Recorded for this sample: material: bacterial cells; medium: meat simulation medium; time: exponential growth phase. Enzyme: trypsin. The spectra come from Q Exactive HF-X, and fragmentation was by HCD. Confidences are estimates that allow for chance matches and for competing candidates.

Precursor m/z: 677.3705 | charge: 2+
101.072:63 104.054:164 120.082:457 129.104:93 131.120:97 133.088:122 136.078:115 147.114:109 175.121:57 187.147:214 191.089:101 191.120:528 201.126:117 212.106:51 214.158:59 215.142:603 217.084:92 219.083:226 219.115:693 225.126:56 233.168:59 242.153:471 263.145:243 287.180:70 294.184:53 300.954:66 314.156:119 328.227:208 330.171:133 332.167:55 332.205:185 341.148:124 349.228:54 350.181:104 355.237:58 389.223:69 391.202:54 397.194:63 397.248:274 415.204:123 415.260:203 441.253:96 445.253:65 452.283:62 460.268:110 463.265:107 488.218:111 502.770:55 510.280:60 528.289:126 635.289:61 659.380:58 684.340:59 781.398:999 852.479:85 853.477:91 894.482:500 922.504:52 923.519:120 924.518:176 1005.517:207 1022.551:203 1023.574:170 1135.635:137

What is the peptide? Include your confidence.
AFLQLPNEFFK
Match confidence: 0.99

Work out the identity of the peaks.
y6 781.40, b2 219.12, a2 191.12, y7 894.48, imm. F 120.08, y8-NH3 1005.52, y8 1022.55, b3 332.21, y9 1135.64, int. PNE 341.15, int. PNEF 488.22, y1 147.11, y3 441.25, y1-H2O 129.10, int. FLQ 389.22, imm. Q 101.07, int. PNEFF 635.29, y5 684.34, int. LQL 355.24, y8-H2O++ 502.77, y6++ 391.20, y2 294.18

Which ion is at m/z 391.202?
At m/z 391.202 the ion is y6++, which denotes the last 6 residues (PNEFFK), charge 2+.

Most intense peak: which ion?
m/z 781.398, ion y6, the last 6 residues (PNEFFK), charge 1+.

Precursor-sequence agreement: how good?
The deviation from the calculated m/z of 677.3637 is +10.0 ppm.